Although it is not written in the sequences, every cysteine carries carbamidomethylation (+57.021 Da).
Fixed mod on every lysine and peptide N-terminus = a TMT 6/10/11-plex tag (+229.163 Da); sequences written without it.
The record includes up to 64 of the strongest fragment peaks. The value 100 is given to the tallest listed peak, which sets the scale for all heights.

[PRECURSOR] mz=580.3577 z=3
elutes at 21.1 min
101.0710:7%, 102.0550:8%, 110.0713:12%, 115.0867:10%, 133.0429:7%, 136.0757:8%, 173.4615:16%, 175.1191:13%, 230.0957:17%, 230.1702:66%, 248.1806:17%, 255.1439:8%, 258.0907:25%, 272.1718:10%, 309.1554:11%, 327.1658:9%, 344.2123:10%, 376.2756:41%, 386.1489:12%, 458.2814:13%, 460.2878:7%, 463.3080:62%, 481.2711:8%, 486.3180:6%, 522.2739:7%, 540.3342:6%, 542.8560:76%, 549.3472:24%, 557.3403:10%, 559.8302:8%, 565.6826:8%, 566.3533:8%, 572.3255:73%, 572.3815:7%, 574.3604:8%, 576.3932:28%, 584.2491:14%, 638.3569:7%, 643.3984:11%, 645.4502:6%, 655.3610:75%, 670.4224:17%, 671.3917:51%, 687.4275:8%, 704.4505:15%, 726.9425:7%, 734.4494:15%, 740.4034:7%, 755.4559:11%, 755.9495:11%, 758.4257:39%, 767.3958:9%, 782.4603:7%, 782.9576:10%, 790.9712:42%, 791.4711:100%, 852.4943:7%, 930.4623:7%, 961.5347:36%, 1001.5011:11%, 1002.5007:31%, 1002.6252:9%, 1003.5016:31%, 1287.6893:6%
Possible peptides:
1) GGPVDLTLKQPR	99%
Modified residues: only the fixed ones | Elemental formula: C72[13C]8H137N19[15N]2O21 | Calculated mass: 1738.0507 Da | Mass error: +0.3 ppm | Intensity explained: 25% | Backbone bonds with an ion: 8 of 11 | Protein's organism: Homo sapiens
Annotation:
m/z 175.1191: y1
m/z 272.1718: y2
m/z 486.3180: y6++
m/z 542.8560: y7++
m/z 726.9425: y11++
m/z 344.2123: b2
m/z 540.3342: b4
m/z 655.3610: b5
m/z 670.4224: b9++
m/z 734.4494: b10++
m/z 255.1439: y2-NH3
m/z 101.0710: Q immonium
m/z 230.1702: whole tag

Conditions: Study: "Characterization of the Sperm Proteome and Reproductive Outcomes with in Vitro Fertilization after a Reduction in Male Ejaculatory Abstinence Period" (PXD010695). The sample under study is from Homo sapiens. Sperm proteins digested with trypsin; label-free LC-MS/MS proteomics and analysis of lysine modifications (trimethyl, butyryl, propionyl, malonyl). Experimental condition: material: sperm from semen; clinical group: normal. Peptides were produced with trypsin as the protease. Peptides were fragmented with HCD and the spectra were recorded on Orbitrap Fusion.